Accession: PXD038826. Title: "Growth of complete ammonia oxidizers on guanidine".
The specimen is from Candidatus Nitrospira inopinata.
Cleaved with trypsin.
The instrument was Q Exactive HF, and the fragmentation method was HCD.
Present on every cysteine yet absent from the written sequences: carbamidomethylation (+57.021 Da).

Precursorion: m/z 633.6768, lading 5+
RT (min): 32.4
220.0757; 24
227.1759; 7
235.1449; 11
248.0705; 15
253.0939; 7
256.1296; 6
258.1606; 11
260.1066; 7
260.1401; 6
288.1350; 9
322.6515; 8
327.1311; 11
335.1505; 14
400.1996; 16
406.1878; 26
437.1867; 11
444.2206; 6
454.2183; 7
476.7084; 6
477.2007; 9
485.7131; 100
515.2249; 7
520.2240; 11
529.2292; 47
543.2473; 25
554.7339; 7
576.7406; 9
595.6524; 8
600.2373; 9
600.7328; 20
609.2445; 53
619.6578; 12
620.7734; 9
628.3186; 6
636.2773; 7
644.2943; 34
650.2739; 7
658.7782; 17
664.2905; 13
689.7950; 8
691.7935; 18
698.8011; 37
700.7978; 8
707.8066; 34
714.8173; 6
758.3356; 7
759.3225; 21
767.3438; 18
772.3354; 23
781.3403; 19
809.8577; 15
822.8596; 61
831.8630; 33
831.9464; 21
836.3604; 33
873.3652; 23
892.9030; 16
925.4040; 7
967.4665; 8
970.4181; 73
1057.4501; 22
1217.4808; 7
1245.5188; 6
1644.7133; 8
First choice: VYHDQYRYDSSFTWVCSPNDTHACR
Match confidence: confident
Alternatives: -
Modifications: only the fixed ones | Calculated monoisotopic mass: 3163.3301 Da | Error: +5.5 ppm | Intensity explained: 78% | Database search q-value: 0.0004 | Organism: Candidatus Nitrospira | Observed mass: 3163.348 Da
Matched peaks: 335.1505 is y2, 406.1878 is y3, 543.2473 is y4, 644.2943 is y5, 322.6515 is y5 2+, 759.3225 is y6, 873.3652 is y7, 437.1867 is y7 2+, 970.4181 is y8, 485.7131 is y8 2+, 1057.4501 is y9, 529.2292 is y9 2+, 1217.4808 is y10, 609.2445 is y10 2+, 658.7782 is y11 2+, 400.1996 is b3, 515.2249 is b4, 620.7734 is b9 2+, 664.2905 is b10 2+, 707.8066 is b11 2+, 781.3403 is b12 2+, 831.8630 is b13 2+, 476.7084 is y8-H2O 2+, 477.2007 is y8-NH3 2+, 520.2240 is y9-H2O 2+, 600.2373 is y10-H2O 2+, 600.7328 is y10-NH3 2+, 698.8011 is b11-H2O 2+, 772.3354 is b12-H2O 2+, 1644.7133 is b13-H2O, 822.8596 is b13-H2O 2+, 235.1449 is a2, 220.0757 is internal-CS-CO, 248.0705 is internal-CS, 253.0939 is internal-HD, 260.1066 is internal-VC, 260.1401 is internal-TW-CO, 288.1350 is internal-TW, 327.1311 is internal-PND, 636.2773 is internal-PNDTHA